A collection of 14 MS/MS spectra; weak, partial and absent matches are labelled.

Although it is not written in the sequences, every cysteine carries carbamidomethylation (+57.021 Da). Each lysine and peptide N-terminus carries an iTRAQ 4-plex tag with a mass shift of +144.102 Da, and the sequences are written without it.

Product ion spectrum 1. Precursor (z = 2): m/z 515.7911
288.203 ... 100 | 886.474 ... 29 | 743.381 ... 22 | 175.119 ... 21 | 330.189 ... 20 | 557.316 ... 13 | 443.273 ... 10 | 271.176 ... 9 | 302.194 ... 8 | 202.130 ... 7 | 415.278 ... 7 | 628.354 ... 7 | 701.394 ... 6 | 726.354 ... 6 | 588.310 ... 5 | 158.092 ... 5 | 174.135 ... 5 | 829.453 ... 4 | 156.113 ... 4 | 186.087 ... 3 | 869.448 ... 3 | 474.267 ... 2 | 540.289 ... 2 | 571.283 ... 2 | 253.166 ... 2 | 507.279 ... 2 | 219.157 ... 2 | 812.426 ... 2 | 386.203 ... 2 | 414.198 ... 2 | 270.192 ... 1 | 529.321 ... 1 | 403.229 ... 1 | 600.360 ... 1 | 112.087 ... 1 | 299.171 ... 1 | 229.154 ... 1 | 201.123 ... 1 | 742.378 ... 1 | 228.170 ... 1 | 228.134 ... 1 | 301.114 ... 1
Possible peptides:
1. GQLNADLR - 0.99
Formula: C40[13C]3H75N14[15N]O14; Explained intensity: 86%; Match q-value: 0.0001; Termini: one end was not made by the enzyme
Assignments:
y1 175.119
y2 288.203
y3 403.229
y4 474.267
y5 588.310
y6 701.394
y7 829.453
b1 202.130
b2 330.189
b3 443.273
b4 557.316
b5 628.354
b6 743.381
y1-NH3 158.092
y2-H2O 270.192
y2-NH3 271.176
y3-NH3 386.203
y5-NH3 571.283
y7-NH3 812.426
b4-NH3 540.289
b6-NH3 726.354
a1 174.135
a2 302.194
a3 415.278
a4 529.321
a5 600.360
p-NH3++ 507.279
internal-NA 186.087
internal-LN 228.134
internal-LNA 299.171
internal-NAD 301.114
internal-LNAD 414.198
imm. R-NH3 112.087

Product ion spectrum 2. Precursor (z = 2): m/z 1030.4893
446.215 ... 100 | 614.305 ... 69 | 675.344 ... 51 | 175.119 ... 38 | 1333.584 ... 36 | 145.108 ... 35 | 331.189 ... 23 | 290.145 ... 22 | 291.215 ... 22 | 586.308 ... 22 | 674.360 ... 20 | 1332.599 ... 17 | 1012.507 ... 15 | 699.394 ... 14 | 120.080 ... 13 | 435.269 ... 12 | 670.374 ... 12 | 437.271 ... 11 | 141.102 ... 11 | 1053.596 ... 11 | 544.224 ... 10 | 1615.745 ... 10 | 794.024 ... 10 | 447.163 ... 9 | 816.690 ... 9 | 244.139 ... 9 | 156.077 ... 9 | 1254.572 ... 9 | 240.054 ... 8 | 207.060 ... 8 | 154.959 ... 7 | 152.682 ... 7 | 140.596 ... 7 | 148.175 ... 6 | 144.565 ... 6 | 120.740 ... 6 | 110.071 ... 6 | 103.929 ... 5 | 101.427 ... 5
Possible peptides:
1. WDPAIPSCQADSGLQN[+0.9840]R - 0.85
2. something else - 0.15
Formula: C84[13C]3H134N25[15N]O30S; Explained intensity: 58%; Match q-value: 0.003
Assignments:
y1 175.119
y2 290.145
y6 675.344
y12 1333.584
b1 331.189
b2 446.215
b4 614.305
a4 586.308
internal-SCQA 447.163
intact tag 145.108

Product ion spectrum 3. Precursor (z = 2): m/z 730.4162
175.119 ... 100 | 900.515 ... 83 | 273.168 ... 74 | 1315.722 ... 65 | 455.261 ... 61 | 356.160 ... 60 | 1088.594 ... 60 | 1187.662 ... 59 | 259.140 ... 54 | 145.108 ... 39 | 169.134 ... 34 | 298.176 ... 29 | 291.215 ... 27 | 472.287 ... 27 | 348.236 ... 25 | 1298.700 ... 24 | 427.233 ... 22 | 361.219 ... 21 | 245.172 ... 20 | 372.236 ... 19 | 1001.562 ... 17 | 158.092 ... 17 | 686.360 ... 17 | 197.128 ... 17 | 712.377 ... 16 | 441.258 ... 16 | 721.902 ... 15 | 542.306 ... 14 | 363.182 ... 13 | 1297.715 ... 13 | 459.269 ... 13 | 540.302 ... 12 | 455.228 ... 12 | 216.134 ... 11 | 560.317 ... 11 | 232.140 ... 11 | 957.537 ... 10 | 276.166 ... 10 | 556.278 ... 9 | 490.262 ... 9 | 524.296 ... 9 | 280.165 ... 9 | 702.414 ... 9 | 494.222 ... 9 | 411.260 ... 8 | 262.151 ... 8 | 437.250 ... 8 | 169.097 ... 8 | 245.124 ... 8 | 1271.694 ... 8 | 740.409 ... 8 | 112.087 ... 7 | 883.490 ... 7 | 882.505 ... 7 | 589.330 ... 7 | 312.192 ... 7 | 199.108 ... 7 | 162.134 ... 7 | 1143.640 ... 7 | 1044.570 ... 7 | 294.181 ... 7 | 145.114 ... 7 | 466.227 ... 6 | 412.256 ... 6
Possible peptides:
1. QVSTPTLVEVSR - 0.99
Formula: C60[13C]3H110N17[15N]O21; Explained intensity: 51%; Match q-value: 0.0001; Termini: one end was not made by the enzyme
Assignments:
y1 175.119
y2 262.151
y3 361.219
y4 490.262
y5 589.330
y6 702.414
y8 900.515
y9 1001.562
y10 1088.594
y11 1187.662
b1 273.168
b2 372.236
b3 459.269
b4 560.317
y1-NH3 158.092
y2-NH3 245.124
y8-H2O 882.505
y8-NH3 883.490
b3-H2O 441.258
b4-H2O 542.306
b6-H2O 740.409
a1 245.172
p-NH3++ 721.902
internal-TP 199.108
internal-PTL-H2O 294.181
internal-PTL 312.192
internal-PTLV 411.260
internal-PTLVE 540.302
imm. R-NH3 112.087
intact tag 145.108

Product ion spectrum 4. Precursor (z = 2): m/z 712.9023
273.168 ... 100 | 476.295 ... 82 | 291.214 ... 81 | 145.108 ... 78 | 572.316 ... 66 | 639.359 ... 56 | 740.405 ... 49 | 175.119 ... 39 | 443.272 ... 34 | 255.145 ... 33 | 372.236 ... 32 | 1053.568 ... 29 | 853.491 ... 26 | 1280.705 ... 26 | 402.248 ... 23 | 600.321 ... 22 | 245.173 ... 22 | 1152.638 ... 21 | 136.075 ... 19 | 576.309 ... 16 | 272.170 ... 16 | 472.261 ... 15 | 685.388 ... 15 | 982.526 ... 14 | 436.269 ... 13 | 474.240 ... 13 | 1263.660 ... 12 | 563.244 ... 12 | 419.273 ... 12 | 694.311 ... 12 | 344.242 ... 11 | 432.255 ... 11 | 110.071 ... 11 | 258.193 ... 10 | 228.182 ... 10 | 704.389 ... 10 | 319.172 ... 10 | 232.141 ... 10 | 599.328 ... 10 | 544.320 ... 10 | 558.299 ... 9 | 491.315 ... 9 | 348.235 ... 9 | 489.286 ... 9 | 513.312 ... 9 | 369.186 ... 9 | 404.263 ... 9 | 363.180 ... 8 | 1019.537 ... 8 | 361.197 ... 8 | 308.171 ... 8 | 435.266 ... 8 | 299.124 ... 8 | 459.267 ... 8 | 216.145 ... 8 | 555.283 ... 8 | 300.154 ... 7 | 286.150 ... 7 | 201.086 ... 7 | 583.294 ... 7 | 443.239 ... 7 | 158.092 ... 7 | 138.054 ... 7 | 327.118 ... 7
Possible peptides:
1. QVAEITYGQK - 0.99
Formula: C58[13C]6H105N15[15N]2O19; Explained intensity: 63%; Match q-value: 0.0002; Termini: one end was not made by the enzyme
Assignments:
y1 291.214
y2 419.273
y3 476.295
y4 639.359
y5 740.405
y6 853.491
y7 982.526
y8 1053.568
y9 1152.638
b1 273.168
b2 372.236
b3 443.272
b4 572.316
y2-NH3 402.248
y3-NH3 459.267
b4-NH3 555.283
a1 245.173
a2 344.242
a4 544.320
p-NH3++ 704.389
internal-AE 201.086
internal-VAE 300.154
imm. Y 136.075
intact tag 145.108

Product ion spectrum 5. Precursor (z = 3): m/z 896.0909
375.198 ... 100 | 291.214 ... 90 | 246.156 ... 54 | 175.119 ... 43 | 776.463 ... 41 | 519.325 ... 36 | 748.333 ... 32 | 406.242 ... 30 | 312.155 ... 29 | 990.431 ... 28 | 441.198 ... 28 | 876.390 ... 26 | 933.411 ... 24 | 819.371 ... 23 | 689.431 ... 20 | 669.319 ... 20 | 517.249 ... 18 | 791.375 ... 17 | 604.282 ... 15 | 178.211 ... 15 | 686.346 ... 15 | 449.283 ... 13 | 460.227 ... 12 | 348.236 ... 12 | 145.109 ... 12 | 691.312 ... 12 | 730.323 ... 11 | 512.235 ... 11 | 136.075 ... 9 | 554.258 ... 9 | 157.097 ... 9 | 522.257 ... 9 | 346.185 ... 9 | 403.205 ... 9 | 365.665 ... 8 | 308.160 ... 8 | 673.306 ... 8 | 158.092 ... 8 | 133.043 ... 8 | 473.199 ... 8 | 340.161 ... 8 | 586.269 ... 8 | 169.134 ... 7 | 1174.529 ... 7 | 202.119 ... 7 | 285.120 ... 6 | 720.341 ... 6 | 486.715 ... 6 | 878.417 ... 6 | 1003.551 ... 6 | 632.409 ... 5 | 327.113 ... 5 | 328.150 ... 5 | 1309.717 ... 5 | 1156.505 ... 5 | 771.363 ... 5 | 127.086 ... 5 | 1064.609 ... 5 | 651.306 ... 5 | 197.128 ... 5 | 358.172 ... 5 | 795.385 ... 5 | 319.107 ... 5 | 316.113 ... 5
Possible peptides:
1. SGGGGGSSGAGGGPSCGTSSSRSGLLDK picked at isotope +1 - 0.90
Formula: C99[13C]6H177N35[15N]2O43S; Explained intensity: 50%; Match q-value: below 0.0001
Assignments:
y1 291.214
y2 406.242
y3 519.325
y4 632.409
y5 689.431
y6 776.463
b3 346.185
b4 403.205
b5 460.227
b6 517.249
b7 604.282
b8 691.312
b9 748.333
b10 819.371
b11 876.390
b12 933.411
b13 990.431
b15 1174.529
b7-H2O 586.269
b8-H2O 673.306
b9-H2O 730.323
b15-H2O 1156.505
a9 720.341
a10 791.375
internal-CGT 319.107
imm. C(cam) 133.043
intact tag 145.109

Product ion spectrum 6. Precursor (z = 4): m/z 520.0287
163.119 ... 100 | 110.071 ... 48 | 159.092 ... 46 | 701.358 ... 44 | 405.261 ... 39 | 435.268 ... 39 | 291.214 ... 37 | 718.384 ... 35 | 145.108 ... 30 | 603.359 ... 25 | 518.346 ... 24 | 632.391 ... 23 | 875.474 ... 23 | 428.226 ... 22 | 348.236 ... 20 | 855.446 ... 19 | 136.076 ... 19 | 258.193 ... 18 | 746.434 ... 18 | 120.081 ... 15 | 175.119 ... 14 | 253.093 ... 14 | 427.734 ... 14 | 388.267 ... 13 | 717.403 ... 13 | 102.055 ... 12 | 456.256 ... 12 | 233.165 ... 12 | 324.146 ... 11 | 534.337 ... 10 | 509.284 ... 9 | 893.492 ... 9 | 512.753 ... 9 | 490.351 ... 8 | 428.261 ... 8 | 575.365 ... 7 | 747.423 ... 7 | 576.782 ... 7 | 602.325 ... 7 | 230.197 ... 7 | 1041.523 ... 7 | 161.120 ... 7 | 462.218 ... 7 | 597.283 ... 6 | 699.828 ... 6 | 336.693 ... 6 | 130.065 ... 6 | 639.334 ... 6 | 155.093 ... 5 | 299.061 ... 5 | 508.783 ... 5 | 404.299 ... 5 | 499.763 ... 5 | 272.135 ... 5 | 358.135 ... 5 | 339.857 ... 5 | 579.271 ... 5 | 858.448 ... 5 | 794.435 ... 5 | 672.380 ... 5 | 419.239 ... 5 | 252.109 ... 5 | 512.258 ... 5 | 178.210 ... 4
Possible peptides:
1. MGYTPLHVASHYGNIK picked at isotope +1 - 0.75
2. something else - 0.25
Assignments:
y1 291.214
y2 404.299
y3 518.346
y4 575.365
y6 875.474
b4 597.283
y6-NH3 858.448
b4-H2O 579.271
imm. H 110.071
imm. Y 136.076
intact tag 145.108

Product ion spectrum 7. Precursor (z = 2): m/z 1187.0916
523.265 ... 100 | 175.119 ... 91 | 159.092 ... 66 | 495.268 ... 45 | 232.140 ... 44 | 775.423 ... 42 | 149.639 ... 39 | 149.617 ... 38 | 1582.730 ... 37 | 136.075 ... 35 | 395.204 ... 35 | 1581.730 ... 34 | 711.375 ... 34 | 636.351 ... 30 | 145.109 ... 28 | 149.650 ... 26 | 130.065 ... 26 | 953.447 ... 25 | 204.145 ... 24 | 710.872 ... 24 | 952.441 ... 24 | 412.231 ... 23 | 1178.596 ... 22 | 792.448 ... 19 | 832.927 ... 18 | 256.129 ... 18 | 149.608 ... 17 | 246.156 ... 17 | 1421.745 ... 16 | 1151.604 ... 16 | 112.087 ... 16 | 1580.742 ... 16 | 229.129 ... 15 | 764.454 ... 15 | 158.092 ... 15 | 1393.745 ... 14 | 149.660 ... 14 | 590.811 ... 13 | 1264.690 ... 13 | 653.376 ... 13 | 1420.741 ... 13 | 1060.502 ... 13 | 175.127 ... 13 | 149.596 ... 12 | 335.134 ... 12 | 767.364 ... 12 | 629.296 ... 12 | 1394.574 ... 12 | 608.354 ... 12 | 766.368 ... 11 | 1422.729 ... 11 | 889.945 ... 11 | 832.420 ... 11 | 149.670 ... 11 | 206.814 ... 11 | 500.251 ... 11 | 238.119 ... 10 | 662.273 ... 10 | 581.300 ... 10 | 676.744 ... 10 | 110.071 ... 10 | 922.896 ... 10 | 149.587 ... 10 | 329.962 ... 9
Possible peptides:
1. SYQLRPGTMIEWGNYWAR picked at isotope +1 - 0.99
Formula: C106[13C]3H158N29[15N]O28S; Explained intensity: 67%; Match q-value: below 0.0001
Assignments:
y1 175.119
y2 246.156
y6 766.368
y7 952.441
y13 1580.742
b1 232.140
b2 395.204
b3 523.265
b4 636.351
b5 792.448
b9 1178.596
b11 1420.741
b11++ 710.872
b13++ 832.420
y1-NH3 158.092
y2-NH3 229.129
b5-NH3 775.423
b9-NH3++ 581.300
a1 204.145
a3 495.268
a4 608.354
a5 764.454
internal-PGT-H2O 238.119
internal-PGT 256.129
internal-GNY 335.134
internal-RPGT 412.231
internal-PGTMI 500.251
internal-PGTMIE 629.296
imm. R-NH3 112.087
imm. Y 136.075
imm. W 159.092
intact tag 145.109
b11++ iso1 711.375
b13++ iso1 832.927
y7 iso1 953.447
b11 iso1 1421.745

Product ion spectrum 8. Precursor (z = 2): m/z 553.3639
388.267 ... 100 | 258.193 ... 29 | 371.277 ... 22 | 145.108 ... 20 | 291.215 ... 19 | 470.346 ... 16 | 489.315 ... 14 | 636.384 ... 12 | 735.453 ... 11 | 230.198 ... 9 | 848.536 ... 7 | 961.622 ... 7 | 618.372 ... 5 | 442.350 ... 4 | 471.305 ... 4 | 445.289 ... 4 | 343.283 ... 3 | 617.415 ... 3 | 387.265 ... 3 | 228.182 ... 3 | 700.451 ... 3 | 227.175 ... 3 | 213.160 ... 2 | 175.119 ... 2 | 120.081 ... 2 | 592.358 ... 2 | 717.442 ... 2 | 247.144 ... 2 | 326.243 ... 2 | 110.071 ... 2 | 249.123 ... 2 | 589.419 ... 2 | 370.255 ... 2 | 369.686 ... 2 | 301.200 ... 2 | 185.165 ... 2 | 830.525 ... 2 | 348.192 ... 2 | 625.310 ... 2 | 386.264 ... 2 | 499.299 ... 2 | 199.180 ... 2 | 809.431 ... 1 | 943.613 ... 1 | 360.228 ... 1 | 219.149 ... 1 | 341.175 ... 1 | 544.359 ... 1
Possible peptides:
1. LIVFTPK - 0.99
Formula: C49[13C]6H92N10[15N]2O11; Explained intensity: 88%; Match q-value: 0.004; Termini: one end was not made by the enzyme
Assignments:
y1 291.215
y2 388.267
y3 489.315
y4 636.384
y5 735.453
y6 848.536
b1 258.193
b2 371.277
b3 470.346
b4 617.415
y2-H2O 370.255
y3-H2O 471.305
y4-H2O 618.372
y5-H2O 717.442
y6-H2O 830.525
b5-H2O 700.451
a1 230.198
a2 343.283
a3 442.350
a4 589.419
p-H2O++ 544.359
internal-IV-CO 185.165
internal-IV 213.160
internal-VF-CO 219.149
internal-VF 247.144
internal-FT 249.123
internal-VFT 348.192
internal-IVF 360.228
imm. F 120.081
intact tag 145.108

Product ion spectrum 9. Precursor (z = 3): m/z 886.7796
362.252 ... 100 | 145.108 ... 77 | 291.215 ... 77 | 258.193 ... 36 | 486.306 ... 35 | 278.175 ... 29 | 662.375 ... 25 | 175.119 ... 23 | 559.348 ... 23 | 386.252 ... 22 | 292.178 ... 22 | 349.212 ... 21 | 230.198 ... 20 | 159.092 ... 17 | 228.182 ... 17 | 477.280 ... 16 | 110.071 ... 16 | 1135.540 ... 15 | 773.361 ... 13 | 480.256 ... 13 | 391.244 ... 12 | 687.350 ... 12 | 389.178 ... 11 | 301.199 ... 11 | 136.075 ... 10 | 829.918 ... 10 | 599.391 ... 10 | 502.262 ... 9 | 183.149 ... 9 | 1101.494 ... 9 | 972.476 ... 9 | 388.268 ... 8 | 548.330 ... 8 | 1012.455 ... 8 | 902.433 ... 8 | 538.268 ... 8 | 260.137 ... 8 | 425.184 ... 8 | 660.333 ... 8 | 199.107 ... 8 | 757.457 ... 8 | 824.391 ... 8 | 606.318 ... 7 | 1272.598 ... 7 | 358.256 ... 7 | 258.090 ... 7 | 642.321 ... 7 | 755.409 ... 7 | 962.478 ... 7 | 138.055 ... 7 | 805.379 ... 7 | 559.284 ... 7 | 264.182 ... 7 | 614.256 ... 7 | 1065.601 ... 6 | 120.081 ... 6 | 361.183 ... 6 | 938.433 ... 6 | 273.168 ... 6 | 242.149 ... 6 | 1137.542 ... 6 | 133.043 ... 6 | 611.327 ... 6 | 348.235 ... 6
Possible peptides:
1. LQPTWNDLGDKYNSMEDAK picked at isotope +1 - 0.95
Formula: C108[13C]9H181N28[15N]3O37S; Explained intensity: 46%; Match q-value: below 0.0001
Assignments:
y1 291.215
y2 362.252
y3 477.280
y4 606.318
y6 824.391
y7 938.433
y8 1101.494
y9++ 687.350
y12++ 829.918
b1 258.193
b2 386.252
a1 230.198
a2 358.256
internal-PTWND 614.256
imm. Y 136.075
imm. W 159.092
intact tag 145.108

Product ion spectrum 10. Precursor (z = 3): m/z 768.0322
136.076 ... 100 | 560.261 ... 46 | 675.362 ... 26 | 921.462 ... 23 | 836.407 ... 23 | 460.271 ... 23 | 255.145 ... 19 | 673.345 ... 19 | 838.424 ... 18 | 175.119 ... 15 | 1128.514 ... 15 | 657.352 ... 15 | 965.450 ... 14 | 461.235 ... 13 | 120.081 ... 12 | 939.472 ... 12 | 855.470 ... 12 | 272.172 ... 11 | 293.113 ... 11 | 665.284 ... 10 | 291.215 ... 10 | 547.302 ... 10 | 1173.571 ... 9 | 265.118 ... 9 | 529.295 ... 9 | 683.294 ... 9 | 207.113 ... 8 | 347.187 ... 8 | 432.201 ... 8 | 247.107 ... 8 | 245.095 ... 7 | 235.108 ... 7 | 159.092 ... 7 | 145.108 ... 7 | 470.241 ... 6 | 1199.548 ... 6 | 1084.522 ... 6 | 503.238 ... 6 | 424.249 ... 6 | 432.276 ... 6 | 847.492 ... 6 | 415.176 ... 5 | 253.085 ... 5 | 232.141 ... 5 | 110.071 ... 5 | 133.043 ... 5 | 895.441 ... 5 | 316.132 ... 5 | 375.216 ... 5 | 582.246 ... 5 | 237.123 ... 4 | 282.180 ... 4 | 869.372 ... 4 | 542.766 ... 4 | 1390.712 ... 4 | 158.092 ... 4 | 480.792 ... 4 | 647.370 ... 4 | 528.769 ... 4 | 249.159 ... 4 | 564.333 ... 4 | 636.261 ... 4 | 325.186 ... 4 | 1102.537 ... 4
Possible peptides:
1. MALSQYTYAYEYLGACPR picked at isotope +1 - 0.99
Formula: C101[13C]3H153N24[15N]O30S2; Explained intensity: 75%; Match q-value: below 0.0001
Assignments:
y1 175.119
y2 272.172
y3 432.201
y4 503.238
y5 560.261
y6 673.345
y7 836.407
y8 965.450
y9 1128.514
y10 1199.548
b2 347.187
b3 460.271
b4 547.302
b5 675.362
b6 838.424
b7 939.472
b8 1102.537
b9 1173.571
y1-NH3 158.092
y2-NH3 255.145
y3-NH3 415.176
b4-H2O 529.295
b5-H2O 657.352
b7-H2O 921.462
b8-H2O 1084.522
a3 432.276
a5 647.370
internal-YA-CO 207.113
internal-YA 235.108
internal-YT-CO 237.123
internal-YT-H2O 247.107
internal-YT 265.118
internal-YE 293.113
imm. C(cam) 133.043
imm. Y 136.076
intact tag 145.108

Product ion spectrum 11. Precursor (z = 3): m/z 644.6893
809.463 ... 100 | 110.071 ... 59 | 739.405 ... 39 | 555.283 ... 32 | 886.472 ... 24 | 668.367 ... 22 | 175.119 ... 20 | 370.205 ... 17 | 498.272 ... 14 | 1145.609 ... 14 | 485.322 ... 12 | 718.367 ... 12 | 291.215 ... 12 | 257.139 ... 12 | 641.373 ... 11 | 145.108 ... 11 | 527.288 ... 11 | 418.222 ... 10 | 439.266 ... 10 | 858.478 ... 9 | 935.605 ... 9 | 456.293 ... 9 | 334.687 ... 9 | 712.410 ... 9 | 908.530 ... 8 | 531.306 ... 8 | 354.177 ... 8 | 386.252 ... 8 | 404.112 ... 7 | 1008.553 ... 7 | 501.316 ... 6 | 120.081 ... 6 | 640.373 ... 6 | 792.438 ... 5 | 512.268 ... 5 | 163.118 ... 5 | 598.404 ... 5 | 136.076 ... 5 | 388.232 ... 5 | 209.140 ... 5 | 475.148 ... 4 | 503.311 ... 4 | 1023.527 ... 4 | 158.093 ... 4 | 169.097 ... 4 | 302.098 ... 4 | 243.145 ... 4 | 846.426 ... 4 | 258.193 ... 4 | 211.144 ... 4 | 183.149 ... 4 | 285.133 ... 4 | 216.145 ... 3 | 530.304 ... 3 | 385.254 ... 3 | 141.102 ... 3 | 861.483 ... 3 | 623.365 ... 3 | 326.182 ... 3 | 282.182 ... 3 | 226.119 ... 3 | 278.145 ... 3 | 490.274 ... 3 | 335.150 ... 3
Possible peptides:
1. LCHIAFHVPAGQPLAR picked at isotope +1 - 0.99
Formula: C85[13C]3H139N26[15N]O20S; Explained intensity: 73%; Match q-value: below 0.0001
Assignments:
y1 175.119
y4 456.293
y6 641.373
y7 712.410
y8 809.463
y9 908.530
b1 258.193
b2 418.222
b3 555.283
b3++ 278.145
b4 668.367
b4++ 334.687
b5 739.405
b5++ 370.205
b6 886.472
b7 1023.527
b7++ 512.268
y1-NH3 158.093
y4-NH3 439.266
y8-NH3 792.438
a3 527.288
a4 640.373
a6 858.478
internal-PA-CO 141.102
internal-PA 169.097
internal-PL-CO 183.149
internal-PL 211.144
internal-QP 226.119
internal-FH-CO 257.139
internal-PLA 282.182
internal-FH 285.133
internal-PAGQ 354.177
imm. H 110.071
imm. F 120.081
intact tag 145.108

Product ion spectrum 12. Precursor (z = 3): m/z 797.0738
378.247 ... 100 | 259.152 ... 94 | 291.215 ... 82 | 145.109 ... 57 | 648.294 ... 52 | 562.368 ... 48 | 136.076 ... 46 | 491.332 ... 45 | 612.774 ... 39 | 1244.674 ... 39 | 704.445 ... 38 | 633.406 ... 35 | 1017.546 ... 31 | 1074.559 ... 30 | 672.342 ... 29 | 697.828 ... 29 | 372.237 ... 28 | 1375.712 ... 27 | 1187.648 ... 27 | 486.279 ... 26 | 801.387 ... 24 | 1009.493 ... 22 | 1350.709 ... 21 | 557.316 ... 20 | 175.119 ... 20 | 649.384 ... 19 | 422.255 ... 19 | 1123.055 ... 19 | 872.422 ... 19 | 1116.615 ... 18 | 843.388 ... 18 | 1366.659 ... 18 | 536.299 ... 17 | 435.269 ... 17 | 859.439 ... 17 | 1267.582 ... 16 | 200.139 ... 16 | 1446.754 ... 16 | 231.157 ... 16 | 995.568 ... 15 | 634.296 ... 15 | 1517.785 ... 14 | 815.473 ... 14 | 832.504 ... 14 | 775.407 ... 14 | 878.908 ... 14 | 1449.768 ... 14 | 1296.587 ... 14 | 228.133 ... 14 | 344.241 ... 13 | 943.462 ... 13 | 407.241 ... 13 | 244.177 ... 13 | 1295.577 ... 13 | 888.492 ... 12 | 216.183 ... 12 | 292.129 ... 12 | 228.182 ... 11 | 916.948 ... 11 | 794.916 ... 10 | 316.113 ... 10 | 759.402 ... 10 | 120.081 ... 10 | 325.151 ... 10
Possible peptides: unassigned

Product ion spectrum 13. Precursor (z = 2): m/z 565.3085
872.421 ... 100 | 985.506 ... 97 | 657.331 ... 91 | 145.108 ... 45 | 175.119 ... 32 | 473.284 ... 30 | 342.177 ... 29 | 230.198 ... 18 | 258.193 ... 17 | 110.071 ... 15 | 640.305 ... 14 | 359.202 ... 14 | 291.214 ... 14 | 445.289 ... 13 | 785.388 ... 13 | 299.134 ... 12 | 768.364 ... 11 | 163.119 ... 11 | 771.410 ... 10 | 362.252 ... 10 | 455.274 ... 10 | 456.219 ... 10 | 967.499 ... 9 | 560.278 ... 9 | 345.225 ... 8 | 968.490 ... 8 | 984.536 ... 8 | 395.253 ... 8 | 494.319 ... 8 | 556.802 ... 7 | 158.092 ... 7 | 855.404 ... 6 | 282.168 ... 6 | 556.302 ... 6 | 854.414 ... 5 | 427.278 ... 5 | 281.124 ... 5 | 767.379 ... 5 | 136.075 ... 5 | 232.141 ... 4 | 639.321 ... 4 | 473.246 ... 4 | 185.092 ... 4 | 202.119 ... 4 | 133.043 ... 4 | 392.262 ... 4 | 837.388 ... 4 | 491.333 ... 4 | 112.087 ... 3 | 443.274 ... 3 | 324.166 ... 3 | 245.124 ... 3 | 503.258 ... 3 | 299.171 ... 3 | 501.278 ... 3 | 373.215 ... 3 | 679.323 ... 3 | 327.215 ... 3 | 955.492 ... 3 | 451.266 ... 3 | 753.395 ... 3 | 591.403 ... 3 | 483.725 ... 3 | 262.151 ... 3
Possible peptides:
1. LSQPSNPSR - 0.99
Formula: C44[13C]3H80N15[15N]O16; Explained intensity: 68%; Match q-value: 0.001; Termini: one end was not made by the enzyme
Assignments:
y1 175.119
y2 262.151
y3 359.202
y4 473.246
y5 560.278
y6 657.331
y7 785.388
y8 872.421
b1 258.193
b2 345.225
b3 473.284
b6 771.410
b8 955.492
y1-NH3 158.092
y2-NH3 245.124
y3-NH3 342.177
y4-NH3 456.219
y6-H2O 639.321
y6-NH3 640.305
y7-H2O 767.379
y7-NH3 768.364
y8-H2O 854.414
b2-H2O 327.215
b3-H2O 455.274
b6-H2O 753.395
a1 230.198
a3 445.289
p-H2O++ 556.302
internal-PS 185.092
internal-PSN-H2O 281.124
internal-PSN 299.134
imm. R-NH3 112.087
intact tag 145.108
p-H2O++ iso1 556.802

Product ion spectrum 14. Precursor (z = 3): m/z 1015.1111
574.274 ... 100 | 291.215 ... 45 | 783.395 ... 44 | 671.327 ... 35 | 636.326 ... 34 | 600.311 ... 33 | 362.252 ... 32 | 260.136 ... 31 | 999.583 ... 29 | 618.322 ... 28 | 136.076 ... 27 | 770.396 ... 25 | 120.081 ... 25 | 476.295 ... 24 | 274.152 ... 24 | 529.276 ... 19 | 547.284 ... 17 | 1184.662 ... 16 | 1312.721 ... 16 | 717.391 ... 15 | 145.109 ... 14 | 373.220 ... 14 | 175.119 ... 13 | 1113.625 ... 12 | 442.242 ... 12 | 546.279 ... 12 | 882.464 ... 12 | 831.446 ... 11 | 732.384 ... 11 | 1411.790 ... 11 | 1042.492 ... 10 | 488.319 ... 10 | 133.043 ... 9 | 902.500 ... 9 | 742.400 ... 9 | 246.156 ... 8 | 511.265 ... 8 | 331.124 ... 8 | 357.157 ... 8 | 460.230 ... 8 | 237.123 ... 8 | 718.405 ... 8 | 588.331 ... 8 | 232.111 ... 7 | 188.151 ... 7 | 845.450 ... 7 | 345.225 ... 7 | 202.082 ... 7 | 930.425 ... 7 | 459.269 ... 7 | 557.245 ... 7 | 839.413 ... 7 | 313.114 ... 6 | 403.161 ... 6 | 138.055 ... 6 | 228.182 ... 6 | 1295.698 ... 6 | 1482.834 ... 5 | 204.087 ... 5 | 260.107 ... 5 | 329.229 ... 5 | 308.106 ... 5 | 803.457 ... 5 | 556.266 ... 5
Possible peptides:
1. EWNPVCGTN[+0.9840]GFTYSNECVFCNAK - 0.80
2. EWNPVCGTNGFTYSN[+0.9840]ECVFCNAK - 0.10
Assignments under the best match:
y1 291.215
y2 362.252
y3 476.295
y4 636.326
y5 783.395
y6 882.464
y7 1042.492
b1 274.152
b2 460.230
b3 574.274
b4 671.327
b5 770.396
b6 930.425
y2-NH3 345.225
y3-NH3 459.269
b3-H2O 556.266
b3-NH3 557.245
a1 246.156
a3 546.279
a5 742.400
internal-SN 202.082
internal-VC-CO 232.111
internal-VC 260.107
internal-FC 308.106
internal-SNE-H2O 313.114
internal-SNE 331.124
internal-PVC 357.157
imm. F 120.081
imm. C(cam) 133.043
imm. Y 136.076
intact tag 145.109

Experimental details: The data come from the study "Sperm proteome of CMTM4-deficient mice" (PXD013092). Sample source (organism): Mus musculus. Experimental condition: material: sperm; itraq mix: Cmtm4 knockout and wild type. Proteins were subjected to digestion with trypsin. Measurements were performed with Q Exactive as the instrument.